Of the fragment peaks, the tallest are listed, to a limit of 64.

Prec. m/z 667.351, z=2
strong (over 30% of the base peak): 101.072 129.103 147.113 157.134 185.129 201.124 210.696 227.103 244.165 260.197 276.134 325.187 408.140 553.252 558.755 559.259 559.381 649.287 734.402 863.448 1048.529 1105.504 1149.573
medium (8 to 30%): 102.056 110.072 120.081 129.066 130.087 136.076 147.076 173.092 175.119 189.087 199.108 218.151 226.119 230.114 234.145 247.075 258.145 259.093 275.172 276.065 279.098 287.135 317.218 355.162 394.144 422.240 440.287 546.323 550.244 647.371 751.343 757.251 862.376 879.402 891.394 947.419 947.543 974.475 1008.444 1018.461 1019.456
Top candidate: LATGQESTTQGLK (confidence 99%)
Elemental formula: C55H96N16O22
Monoisotopic mass: 1332.6885 Da
Intensity explained: 42%
Cleavages seen: 9 of 12
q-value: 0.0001
Measured neutral mass: 1332.687 Da
Residues whose order the peaks leave open: L1-A2, G4-Q5, T9-Q10
Interpreted peaks:
101.072 immonium Q
102.056 immonium E
129.103 y1-H2O
130.087 y1-NH3
147.113 y1
157.134 a2
185.129 b2
230.114 int ATG
260.197 y2
287.135 int TGQ
317.218 y3
325.187 b4-H2O
546.323 y5
647.371 y6
734.402 y7
863.448 y8
974.475 y9-NH3
1048.529 y10
1149.573 y11

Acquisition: Species: Actinia fragacea. Sample details: extract: SDT buffer protein extract, trypsin digest. Protease for the digest: trypsin. The instrument was Q Exactive HF, and the fragmentation method was HCD.